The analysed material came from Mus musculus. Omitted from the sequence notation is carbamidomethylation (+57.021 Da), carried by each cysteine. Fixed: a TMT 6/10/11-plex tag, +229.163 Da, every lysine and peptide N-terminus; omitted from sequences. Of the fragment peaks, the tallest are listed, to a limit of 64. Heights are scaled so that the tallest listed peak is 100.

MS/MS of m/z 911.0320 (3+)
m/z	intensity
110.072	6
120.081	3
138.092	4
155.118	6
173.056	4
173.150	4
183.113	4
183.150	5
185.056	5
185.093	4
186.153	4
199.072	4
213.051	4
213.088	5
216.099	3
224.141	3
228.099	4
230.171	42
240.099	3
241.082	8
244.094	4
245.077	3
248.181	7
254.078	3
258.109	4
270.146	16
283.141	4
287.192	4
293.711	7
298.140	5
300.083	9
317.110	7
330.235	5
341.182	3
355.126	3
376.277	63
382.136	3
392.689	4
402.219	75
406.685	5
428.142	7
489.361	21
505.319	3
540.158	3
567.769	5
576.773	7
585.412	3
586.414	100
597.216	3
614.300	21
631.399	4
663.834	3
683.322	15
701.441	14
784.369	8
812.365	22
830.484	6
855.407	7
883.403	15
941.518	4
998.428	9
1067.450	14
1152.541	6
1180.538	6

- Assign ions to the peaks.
  int. DP-CO: 185.093
int. DP: 213.088
int. DQ-CO: 216.099
whole tag: 230.171
int. QE-H2O: 240.099
int. DQ: 244.094
int. ED: 245.077
int. QE: 258.109
b1: 287.192
y3++: 293.711
y1: 376.277
b2: 402.219
y2: 489.361
y3: 586.414
b4: 614.300
b5-H3PO4: 683.322
y4: 701.441
b6-H3PO4: 812.365
y5: 830.484
b7-H3PO4: 883.403
y6-NH3: 941.518
b8-H3PO4: 998.428

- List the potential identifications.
  GDPDS(ph)EADS(ph)IDS(ph)DQEDPLK
Conf.: very strong